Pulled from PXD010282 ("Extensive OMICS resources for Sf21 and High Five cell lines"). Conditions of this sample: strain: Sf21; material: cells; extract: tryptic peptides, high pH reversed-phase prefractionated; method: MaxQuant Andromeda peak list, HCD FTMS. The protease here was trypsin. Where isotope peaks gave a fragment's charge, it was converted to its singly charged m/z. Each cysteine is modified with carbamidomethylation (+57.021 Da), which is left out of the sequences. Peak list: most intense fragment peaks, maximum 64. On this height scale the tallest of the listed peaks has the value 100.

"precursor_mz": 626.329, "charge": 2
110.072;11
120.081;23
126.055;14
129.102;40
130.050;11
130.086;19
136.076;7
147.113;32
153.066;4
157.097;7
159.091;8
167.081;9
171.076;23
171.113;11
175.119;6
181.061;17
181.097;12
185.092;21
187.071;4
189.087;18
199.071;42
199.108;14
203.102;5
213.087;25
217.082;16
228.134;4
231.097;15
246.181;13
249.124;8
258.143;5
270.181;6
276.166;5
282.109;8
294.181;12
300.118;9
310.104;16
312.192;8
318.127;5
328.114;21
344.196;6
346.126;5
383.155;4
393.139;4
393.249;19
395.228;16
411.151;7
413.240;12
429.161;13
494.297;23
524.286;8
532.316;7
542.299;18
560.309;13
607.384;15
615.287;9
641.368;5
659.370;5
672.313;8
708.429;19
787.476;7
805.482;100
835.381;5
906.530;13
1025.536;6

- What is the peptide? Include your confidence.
  ESETPTLTFVK [very strong, 99%]

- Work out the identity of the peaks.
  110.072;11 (?)
120.081;23 (imm(F))
126.055;14 (?)
129.102;40 (y1-H2O)
130.050;11 (?)
130.086;19 (y1-NH3)
136.076;7 (?)
147.113;32 (y1)
153.066;4 (?)
157.097;7 (?)
159.091;8 (?)
167.081;9 (?)
171.076;23 (?)
171.113;11 (int TP-CO)
175.119;6 (?)
181.061;17 (?)
181.097;12 (int TP-H2O)
185.092;21 (?)
187.071;4 (?)
189.087;18 (a2)
199.071;42 (b2-H2O)
199.108;14 (int TP)
203.102;5 (int ET-CO)
213.087;25 (int ET-H2O)
217.082;16 (b2)
228.134;4 (?)
231.097;15 (int ET)
246.181;13 (y2)
249.124;8 (int TF)
258.143;5 (?)
270.181;6 (?)
276.166;5 (?)
282.109;8 (?)
294.181;12 (int PTL-H2O)
300.118;9 (?)
310.104;16 (?)
312.192;8 (int PTL)
318.127;5 (a3)
328.114;21 (b3-H2O)
344.196;6 (?)
346.126;5 (b3)
383.155;4 (?)
393.139;4 (?)
393.249;19 (y3)
395.228;16 (?)
411.151;7 (?)
413.240;12 (int TPTL)
429.161;13 (b4-H2O)
494.297;23 (y4)
524.286;8 (?)
532.316;7 (?)
542.299;18 (?)
560.309;13 (int PTLTF)
607.384;15 (y5)
615.287;9 (?)
641.368;5 (?)
659.370;5 (?)
672.313;8 (?)
708.429;19 (y6)
787.476;7 (y7-H2O)
805.482;100 (y7)
835.381;5 (?)
906.530;13 (y8)
1025.536;6 (?)

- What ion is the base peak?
  The peak at m/z 805.482 belongs to y7, i.e. the last 7 residues (PTLTFVK), charge 1+.

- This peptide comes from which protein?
  Uncharacterized protein LOC126911983 isoform X1 (LOC126911983, A0A9R0E1W0, Spodoptera frugiperda), residues 1551 to 1561 (not unique: other genes encoding it, 1).